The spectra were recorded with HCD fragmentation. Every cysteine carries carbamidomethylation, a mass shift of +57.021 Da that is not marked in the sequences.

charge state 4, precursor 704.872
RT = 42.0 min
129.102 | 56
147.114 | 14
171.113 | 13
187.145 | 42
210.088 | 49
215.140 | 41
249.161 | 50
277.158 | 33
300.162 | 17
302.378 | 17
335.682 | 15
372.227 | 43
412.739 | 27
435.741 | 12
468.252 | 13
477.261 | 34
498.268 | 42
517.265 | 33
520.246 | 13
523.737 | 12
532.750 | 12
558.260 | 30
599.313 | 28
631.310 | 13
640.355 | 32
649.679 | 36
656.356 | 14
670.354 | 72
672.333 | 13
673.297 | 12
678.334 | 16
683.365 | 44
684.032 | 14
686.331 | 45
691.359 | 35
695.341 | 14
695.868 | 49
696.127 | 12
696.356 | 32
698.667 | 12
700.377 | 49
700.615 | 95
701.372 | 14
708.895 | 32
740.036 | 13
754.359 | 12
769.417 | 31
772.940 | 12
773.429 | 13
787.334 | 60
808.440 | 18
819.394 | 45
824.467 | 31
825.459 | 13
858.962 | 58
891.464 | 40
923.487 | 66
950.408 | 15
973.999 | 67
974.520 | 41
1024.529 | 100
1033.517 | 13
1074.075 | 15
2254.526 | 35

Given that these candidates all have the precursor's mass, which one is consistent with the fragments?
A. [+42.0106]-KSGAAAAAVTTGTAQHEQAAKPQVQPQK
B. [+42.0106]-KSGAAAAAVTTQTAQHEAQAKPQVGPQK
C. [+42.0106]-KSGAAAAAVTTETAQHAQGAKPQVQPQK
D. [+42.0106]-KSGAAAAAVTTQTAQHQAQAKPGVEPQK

C fits best.

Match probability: 98%
Ion assignments:
147.114	y1
372.227	y3
824.467	y7
412.739	y7(2+)
640.355	y12(2+)
708.895	y13(2+)
808.440	y15(2+)
858.962	y16(2+)
923.487	y17(2+)
973.999	y18(2+)
649.679	y18(3+)
1024.529	y19(2+)
683.365	y19(3+)
1074.075	y20(2+)
171.113	b1
599.313	b7
300.162	b7(2+)
670.354	b8
335.682	b8(2+)
769.417	b9
435.741	b10(2+)
740.036	b23(3+)
129.102	y1-H2O
477.261	b11-H2O(2+)
700.377	precursor-H2O(4+)
700.615	precursor-NH3(4+)